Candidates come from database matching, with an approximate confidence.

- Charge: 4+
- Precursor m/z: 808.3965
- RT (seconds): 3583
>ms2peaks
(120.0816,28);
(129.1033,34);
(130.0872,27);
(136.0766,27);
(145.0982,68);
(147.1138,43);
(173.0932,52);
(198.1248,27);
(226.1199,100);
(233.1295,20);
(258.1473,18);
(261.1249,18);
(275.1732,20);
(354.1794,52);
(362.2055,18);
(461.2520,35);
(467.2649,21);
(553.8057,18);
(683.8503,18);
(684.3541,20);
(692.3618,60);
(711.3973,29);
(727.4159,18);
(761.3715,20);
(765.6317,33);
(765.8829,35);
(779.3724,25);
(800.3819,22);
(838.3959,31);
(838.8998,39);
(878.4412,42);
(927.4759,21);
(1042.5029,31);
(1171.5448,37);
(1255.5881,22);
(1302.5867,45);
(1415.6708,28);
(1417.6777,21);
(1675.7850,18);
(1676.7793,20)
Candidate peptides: {"ATPQQLFILEHYNPYLMEDTDHLWQK": "high"}
Formula: C149H216N36O43S
Calculated monoisotopic mass: 3229.5543 Da
Mass error: +0.8 ppm
Matched intensity: 72%
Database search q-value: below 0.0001
Protein's organism: Trichoplusia ni
Measured neutral mass: 3229.557 Da
Fragment assignments:
mz,ion
120.08,imm. F
129.10,y1-H2O
130.09,y1-NH3
136.08,imm. Y
145.10,a2
147.11,y1
173.09,b2
198.12,internal PQ-CO
226.12,internal PQ
233.13,internal PY-CO
258.15,y2-NH3
261.12,internal PY
275.17,y2
354.18,internal PQQ
461.25,y3
467.26,internal PQQL
711.40,y5
727.42,internal PQQLFI
838.40,y13(2+)
838.90,y13(2+) iso1
927.48,y7
1042.50,y8
1171.54,y9
1302.59,y10
1415.67,y11
1675.79,y13
1676.78,y13 iso1

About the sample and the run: The analysed material came from Trichoplusia ni. The sample: strain: High Five cells; material: purified recombinant human UBR4/KCMF1/CALM1 complex with copurified insect proteins; extract: HisTrap affinity and size-exclusion purification. The proteins had been digested by trypsin. The measurements used Orbitrap Exploris 480 as the mass spectrometer and HCD for fragmentation.